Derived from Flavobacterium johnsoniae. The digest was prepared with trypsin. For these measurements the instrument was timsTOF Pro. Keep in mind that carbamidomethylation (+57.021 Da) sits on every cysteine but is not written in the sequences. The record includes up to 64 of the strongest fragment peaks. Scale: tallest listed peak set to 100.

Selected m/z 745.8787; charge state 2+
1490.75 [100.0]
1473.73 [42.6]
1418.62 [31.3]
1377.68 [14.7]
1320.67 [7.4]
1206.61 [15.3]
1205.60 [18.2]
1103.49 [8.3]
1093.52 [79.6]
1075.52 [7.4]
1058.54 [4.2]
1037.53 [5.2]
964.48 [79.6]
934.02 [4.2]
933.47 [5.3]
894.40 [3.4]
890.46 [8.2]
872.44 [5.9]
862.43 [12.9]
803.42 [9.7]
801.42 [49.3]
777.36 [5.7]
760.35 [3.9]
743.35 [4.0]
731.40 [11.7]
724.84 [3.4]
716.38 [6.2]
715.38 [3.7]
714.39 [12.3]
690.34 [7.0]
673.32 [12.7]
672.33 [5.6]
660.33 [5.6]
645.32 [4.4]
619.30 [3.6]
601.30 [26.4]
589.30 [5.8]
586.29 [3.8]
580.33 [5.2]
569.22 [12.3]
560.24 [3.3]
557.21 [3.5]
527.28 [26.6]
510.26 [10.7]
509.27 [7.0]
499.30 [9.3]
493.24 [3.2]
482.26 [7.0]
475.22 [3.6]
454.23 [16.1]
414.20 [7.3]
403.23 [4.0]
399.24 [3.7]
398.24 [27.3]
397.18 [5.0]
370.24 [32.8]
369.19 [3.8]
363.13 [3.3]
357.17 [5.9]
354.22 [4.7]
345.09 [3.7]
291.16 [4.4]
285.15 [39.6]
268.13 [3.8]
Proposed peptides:
1. IGNIEYSLFYGSK 99%
PTMs: none
Formula: C70H103N15O21
Theoretical neutral mass: 1489.7453 Da
Mass error: -1.6 ppm
Share of listed intensity explained: 58%
Backbone bonds with an ion: 10 of 12
Organism: Flavobacterium johnsoniae
Neutral mass: 1489.743 Da
Assigned peaks:
y8: 964.48
y9: 1093.52
y7: 801.42
b3: 285.15
a4: 370.24
b4: 398.24
b5: 527.28
y5: 601.30
y4: 454.23
y10: 1206.61
y12: 1377.68
b6-NH3: 673.32
y6: 714.39
b5-NH3: 510.26
b8: 890.46
y11: 1320.67
y9-H2O: 1075.52
int(GNIE): 414.20
b6: 690.34
b5-H2O: 509.27
b8-H2O: 872.44
b6-H2O: 672.33
b9: 1037.53
y3: 291.16
b7-NH3: 760.35
b3-NH3: 268.13